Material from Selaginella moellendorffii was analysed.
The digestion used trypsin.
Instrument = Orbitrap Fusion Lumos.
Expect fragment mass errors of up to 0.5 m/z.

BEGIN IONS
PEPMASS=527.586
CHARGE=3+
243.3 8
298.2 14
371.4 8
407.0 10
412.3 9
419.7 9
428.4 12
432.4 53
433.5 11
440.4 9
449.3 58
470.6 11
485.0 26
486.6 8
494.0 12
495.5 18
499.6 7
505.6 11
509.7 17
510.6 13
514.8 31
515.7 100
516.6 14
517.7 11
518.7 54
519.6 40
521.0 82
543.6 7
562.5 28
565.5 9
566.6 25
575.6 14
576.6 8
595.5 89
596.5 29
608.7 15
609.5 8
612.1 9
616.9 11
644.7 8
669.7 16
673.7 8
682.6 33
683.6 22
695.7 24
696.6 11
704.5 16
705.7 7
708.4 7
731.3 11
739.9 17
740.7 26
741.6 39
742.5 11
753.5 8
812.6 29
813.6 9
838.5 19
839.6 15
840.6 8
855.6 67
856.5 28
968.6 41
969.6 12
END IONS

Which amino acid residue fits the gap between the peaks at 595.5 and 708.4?
The separation is 112.9, consistent with leucine or isoleucine (L/I) at residue mass 113.1.

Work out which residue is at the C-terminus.
Lysine [K].

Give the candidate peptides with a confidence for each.
  ENDVKGDDLYTSPK, 98%

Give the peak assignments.
298.2 -> y5²⁺, 412.3 -> y7²⁺, 428.4 -> b8-H2O²⁺, 432.4 -> y4, 433.5 -> y4 iso1, 485.0 -> b9-H2O²⁺ or y13³⁺, 494.0 -> b9²⁺, 562.5 -> y10²⁺, 575.6 -> b10²⁺, 595.5 -> y5, 596.5 -> y5 iso1, 612.1 -> y11²⁺, 616.9 -> b11-H2O²⁺, 669.7 -> y12²⁺ or b12²⁺, 708.4 -> y6